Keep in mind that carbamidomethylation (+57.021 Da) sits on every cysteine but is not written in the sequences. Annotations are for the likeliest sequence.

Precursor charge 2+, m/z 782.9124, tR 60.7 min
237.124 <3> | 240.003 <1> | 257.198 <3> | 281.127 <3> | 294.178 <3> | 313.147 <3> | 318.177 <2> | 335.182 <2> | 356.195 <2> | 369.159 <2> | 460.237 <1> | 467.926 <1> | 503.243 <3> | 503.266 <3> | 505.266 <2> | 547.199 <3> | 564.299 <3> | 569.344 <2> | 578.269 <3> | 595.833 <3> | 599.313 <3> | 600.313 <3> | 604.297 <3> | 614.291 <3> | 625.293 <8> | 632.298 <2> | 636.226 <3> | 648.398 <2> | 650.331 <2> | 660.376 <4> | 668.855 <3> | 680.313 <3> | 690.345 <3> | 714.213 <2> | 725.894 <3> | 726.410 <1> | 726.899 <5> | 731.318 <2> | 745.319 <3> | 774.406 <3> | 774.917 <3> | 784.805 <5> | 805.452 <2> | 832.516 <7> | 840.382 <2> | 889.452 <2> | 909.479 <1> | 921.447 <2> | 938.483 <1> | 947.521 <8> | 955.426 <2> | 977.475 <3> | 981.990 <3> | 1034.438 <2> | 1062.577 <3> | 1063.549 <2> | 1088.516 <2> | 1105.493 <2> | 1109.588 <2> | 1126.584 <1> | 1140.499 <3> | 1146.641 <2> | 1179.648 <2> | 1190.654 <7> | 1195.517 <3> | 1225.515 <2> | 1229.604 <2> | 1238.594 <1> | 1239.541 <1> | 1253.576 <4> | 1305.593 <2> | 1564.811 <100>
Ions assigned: 503.27: b4+; 595.83: y10++; 774.41: prec-NH3++; 832.52: y7+; 947.52: y8+; 1062.58: y9+; 1190.65: y10+; 1564.81: prec+
Putative peptide: DMKKDDAIFNVLR (0.90)
Modifications: none; Calculated mass: 1563.8079 Da; Mass error: +1.5 ppm; Precursor neutral mass: 1563.810 Da; Order taken from the database: D1-K3, A7-R13

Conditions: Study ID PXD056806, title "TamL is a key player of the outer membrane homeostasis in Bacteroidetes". organism=Flavobacterium johnsoniae. Recorded for this sample: medium: CYE medium. Cleavage enzyme: trypsin. Mass spectrometer used: timsTOF Pro.